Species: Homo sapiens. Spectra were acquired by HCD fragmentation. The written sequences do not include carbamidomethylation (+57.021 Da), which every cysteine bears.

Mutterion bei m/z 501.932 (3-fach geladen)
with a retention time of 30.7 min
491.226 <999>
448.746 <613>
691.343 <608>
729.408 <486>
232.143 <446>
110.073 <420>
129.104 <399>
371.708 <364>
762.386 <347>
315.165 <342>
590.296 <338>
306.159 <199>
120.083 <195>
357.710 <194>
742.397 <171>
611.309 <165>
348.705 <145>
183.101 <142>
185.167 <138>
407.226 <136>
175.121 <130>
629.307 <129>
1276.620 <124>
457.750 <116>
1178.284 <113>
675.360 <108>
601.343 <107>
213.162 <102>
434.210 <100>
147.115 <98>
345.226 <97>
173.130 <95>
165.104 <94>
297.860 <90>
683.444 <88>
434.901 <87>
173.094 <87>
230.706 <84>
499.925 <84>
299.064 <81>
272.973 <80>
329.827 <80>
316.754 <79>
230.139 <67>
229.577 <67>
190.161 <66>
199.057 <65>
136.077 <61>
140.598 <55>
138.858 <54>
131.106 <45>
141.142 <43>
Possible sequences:
- HPVHGTLATVGSDGR (confidence 99%)
Monoisotopic mass: 1502.7590 Da
Bond coverage: 7 of 14
Protein match: mRNA export factor RAE1 (RAE1, P78406)
Taxon: Homo sapiens
Order not fixed by the main ion series: H1-T6, G11-D13
Annotated peaks: [(175.121, "y1 +R"), (232.143, "y2 +G"), (491.226, "y5 +GSD"), (590.296, "y6 +V"), (691.343, "y7 +T"), (762.386, "y8 +A"), (315.165, "b6²⁺"), (371.708, "b7²⁺ +L"), (407.226, "b8²⁺ +A"), (457.750, "b9²⁺ +T"), (611.309, "b6-H2O"), (306.159, "b6-H2O²⁺"), (448.746, "b9-H2O²⁺"), (173.094, "int AT"), (110.073, "immonium H")]